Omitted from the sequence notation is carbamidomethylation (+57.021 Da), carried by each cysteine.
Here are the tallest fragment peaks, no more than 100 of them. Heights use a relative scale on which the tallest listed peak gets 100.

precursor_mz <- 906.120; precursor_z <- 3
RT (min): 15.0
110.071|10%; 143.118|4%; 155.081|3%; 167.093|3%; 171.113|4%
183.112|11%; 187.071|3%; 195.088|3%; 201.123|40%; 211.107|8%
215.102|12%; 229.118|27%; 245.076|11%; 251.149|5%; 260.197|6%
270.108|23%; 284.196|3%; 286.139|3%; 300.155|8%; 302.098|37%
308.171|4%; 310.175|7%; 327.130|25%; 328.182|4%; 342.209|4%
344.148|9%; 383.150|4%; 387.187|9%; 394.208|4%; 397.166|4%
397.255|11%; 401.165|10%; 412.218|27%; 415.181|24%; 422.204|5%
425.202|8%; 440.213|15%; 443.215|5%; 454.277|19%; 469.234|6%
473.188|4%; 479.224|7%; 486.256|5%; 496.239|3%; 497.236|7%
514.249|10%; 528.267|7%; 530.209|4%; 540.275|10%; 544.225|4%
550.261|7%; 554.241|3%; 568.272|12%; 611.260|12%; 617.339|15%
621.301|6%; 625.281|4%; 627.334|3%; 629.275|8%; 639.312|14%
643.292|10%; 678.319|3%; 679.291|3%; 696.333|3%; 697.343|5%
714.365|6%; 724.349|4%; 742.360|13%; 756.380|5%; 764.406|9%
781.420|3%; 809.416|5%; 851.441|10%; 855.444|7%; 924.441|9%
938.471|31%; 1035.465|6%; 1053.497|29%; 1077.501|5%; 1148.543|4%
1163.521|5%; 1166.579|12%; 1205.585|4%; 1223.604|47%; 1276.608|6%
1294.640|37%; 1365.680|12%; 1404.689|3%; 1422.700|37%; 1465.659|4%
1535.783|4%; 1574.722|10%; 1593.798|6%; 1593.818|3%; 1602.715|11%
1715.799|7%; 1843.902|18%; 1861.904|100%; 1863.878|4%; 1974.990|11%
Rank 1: EVVDEGLIPGDGLGAAGLDSSFYGHLK (prob. 0.99)
Chemical formula: C121H186N30O41
Explained intensity: 74%
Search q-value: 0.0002
Precursor neutral mass: 2715.338 Da
What each peak is: immonium H = 110.071, internal GL-CO = 143.118, internal PG = 155.081, internal GH-CO = 167.093, internal GL = 171.113, internal EG = 187.071, internal GH = 195.088, a2 = 201.123, b2-H2O = 211.107, internal VD = 215.102, b2 = 229.118, internal DE = 245.076, internal HL = 251.149, y2 = 260.197, internal PGD = 270.108, internal GLI = 284.196, internal DGL = 286.139, internal EGL = 300.155, internal DEG = 302.098, internal GHL = 308.171, b3-H2O = 310.175, internal PGDG = 327.130, b3 = 328.182, y3 = 397.255, internal VDEG = 401.165, internal DEGL = 415.181, b4-H2O = 425.202, internal PGDGL = 440.213, b4 = 443.215, y4 = 454.277, internal PGDGLG = 497.236, b5-H2O = 554.241, b6-H2O = 611.260, y5 = 617.339, b6 = 629.275, y12-NH3++ = 639.312, a7 = 714.365, b7-H2O = 724.349, b7 = 742.360, y6 = 764.406, y7 = 851.441, b8 = 855.444, y8 = 938.471, y9 = 1053.497, y10 = 1166.579, y11-H2O = 1205.585, y11 = 1223.604, b13 = 1294.640, y13 = 1365.680, b15-H2O = 1404.689, b15 = 1422.700, y15 = 1535.783, y19-H2O = 1843.902, y19 = 1861.904, y20 = 1974.990

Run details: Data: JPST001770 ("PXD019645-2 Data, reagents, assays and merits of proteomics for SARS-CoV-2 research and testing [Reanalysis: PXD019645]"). Digested with trypsin. For these measurements the instrument was Orbitrap Fusion Lumos.